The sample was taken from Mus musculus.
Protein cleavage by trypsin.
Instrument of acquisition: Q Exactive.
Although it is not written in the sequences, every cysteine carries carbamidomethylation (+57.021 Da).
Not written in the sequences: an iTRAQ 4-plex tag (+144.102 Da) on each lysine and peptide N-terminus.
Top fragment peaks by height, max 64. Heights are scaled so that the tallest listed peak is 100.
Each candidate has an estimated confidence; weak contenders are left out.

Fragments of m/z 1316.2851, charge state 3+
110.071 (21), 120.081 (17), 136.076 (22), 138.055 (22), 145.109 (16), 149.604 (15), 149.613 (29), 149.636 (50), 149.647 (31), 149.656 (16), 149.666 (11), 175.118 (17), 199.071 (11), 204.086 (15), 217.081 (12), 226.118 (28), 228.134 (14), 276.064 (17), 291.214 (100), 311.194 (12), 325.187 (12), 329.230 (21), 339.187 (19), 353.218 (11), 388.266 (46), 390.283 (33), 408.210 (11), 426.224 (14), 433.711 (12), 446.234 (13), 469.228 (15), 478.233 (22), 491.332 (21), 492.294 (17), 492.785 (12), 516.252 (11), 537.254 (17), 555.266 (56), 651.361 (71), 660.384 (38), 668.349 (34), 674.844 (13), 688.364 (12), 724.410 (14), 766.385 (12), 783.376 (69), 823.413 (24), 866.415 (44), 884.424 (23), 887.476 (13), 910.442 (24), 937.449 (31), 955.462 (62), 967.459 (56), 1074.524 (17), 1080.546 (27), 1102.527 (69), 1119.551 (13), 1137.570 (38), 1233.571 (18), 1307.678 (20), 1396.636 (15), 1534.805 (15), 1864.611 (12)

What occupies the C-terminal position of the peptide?
K (lysine).

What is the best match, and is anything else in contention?
GHSELDTAFMYCDGQSENILGGLGLGLGSGDCTVK
Match confidence: firm

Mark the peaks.
mz,ion
110.071,H immonium
120.081,F immonium
136.076,Y immonium
145.109,whole tag
199.071,internal SE-H2O
217.081,internal SE
228.134,internal NI
276.064,internal CD
291.214,y1
311.194,a2
339.187,b2
390.283,y2
408.210,b3-H2O
426.224,b3
433.711,b7-H2O(2+)
469.228,b8-H2O(2+)
478.233,b8(2+)
491.332,y3
537.254,b4-H2O
555.266,b4
651.361,y4
668.349,b5
766.385,y5
783.376,b6
823.413,y6
866.415,b7-H2O
884.424,b7
910.442,y7
937.449,b8-H2O
955.462,b8
967.459,y8
1080.546,y9
1102.527,b9
1119.551,y10-H2O
1137.570,y10
1233.571,b10
1307.678,y12
1396.636,b11
1534.805,y15

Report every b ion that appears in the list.
b2, b3, b4, b5, b6, b7, b8, b9, b10 and b11.

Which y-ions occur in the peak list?
y1, y2, y3, y4, y5, y6, y7, y8, y9, y10, y12 and y15.

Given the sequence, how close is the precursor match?
The deviation from the calculated m/z of 1316.2882 is -2.3 ppm.